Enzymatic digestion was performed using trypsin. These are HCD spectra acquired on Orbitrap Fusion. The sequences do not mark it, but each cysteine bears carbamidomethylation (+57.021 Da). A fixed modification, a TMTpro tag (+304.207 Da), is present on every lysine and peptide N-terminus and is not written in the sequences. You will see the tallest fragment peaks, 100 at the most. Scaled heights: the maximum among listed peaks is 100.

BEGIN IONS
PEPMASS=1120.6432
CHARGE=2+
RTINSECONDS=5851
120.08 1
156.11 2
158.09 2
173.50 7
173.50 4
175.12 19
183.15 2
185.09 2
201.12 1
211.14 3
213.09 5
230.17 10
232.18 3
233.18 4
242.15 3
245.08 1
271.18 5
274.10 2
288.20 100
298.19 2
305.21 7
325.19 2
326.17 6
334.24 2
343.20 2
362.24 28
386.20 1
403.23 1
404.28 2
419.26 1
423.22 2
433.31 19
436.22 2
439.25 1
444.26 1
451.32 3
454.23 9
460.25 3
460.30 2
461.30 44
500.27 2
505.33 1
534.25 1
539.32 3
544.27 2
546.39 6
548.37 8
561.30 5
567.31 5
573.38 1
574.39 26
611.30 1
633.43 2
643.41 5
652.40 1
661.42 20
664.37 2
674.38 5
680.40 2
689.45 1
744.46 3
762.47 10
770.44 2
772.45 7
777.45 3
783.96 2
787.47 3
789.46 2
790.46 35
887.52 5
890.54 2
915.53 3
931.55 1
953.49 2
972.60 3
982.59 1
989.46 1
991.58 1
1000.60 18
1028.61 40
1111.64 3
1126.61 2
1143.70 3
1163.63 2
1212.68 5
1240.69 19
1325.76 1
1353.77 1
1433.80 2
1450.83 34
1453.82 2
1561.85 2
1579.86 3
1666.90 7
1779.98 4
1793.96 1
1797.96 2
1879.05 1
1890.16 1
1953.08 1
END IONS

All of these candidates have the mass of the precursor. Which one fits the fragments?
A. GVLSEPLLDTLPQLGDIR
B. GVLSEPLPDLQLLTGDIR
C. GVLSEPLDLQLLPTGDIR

Choose B, GVLSEPLPDLQLLTGDIR. The b and y ion matches total 19 for A, 27 for B and 20 for C.

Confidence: 99%
Annotated peaks: 158.09 = y1-NH3, 175.12 = y1, 183.15 = PL-CO internal, 185.09 = PD-CO internal, 201.12 = LS internal, 211.14 = PL internal, 213.09 = PD internal, 242.15 = LQ internal, 271.18 = y2-NH3, 274.10 = TGD internal, 288.20 = y2, 305.21 = tag ion, 326.17 = LPD internal, 334.24 = a1, 362.24 = b1, 386.20 = y3-NH3, 403.23 = y3, 423.22 = PLPD internal, 433.31 = a2, 439.25 = LPDL internal, 454.23 = PDLQ internal, 460.25 = y4, 461.30 = b2, 544.27 = y5-NH3, 546.39 = a3, 561.30 = y5, 567.31 = PDLQL internal, 574.39 = b3, 633.43 = a4, 643.41 = b4-H2O, 661.42 = b4, 664.37 = PLPDLQ internal, 674.38 = y6, 680.40 = PDLQLL internal, 762.47 = a5, 770.44 = y7-NH3, 772.45 = b5-H2O, 787.47 = y7, 790.46 = b5, 887.52 = b6, 915.53 = y8, 972.60 = a7, 982.59 = b7-H2O, 1000.60 = b7, 1028.61 = y9, 1111.64 = parent-H2O^2, 1126.61 = y10-NH3, 1212.68 = b9, 1240.69 = y11, 1325.76 = b10, 1353.77 = y12, 1433.80 = y13-NH3, 1450.83 = y13, 1453.82 = b11, 1561.85 = y14-H2O, 1579.86 = y14, 1666.90 = y15, 1779.98 = y16, 1879.05 = y17, 1953.08 = b16